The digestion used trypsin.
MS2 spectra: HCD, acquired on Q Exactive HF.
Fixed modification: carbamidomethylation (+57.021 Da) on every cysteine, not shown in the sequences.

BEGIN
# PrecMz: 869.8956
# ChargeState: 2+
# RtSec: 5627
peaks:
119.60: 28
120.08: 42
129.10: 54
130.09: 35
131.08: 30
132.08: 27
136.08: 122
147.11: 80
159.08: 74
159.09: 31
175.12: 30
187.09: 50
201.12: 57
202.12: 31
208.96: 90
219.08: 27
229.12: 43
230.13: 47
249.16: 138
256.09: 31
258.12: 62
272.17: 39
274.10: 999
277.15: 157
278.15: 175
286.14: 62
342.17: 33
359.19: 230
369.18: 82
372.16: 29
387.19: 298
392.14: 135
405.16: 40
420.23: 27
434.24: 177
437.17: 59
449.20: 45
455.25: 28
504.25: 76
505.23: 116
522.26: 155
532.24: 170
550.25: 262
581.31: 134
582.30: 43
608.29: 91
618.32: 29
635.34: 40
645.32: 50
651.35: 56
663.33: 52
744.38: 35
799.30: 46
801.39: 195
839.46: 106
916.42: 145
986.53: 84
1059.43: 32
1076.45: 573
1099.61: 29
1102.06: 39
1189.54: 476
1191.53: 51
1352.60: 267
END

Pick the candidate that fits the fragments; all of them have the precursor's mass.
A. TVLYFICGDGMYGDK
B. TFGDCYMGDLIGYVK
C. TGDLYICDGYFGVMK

C
The counts of b and y ions that match are 2 for A, 1 for B and 15 for C.

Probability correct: 0.99
Matched peaks:
- b(3), 274.10
- y(9), 1076.45
- y(10), 1189.54
- b(4), 387.19
- y(11), 1352.60
- b(5), 550.25
- a(4), 359.19
- y(7), 801.39
- y(4), 434.24
- y(2), 278.15
- b(5)-H2O, 532.24
- int. LY, 277.15
- a(5), 522.26
- y(8), 916.42
- int. LY-CO, 249.16
- y(5), 581.31
- Y immonium, 136.08
- b(4)-H2O, 369.18
- y(1), 147.11
- b(2), 159.08
- int. GDL, 286.14
- int. DL-CO, 201.12
- y(1)-H2O, 129.10
- b(6), 663.33
- b(6)-H2O, 645.32
- int. GDLY, 449.20
- int. DL, 229.12
- F immonium, 120.08
- a(6), 635.34
- y(1)-NH3, 130.09
- y(6), 744.38
- y(9)-NH3, 1059.43
- b(3)-H2O, 256.09
- a(2), 131.08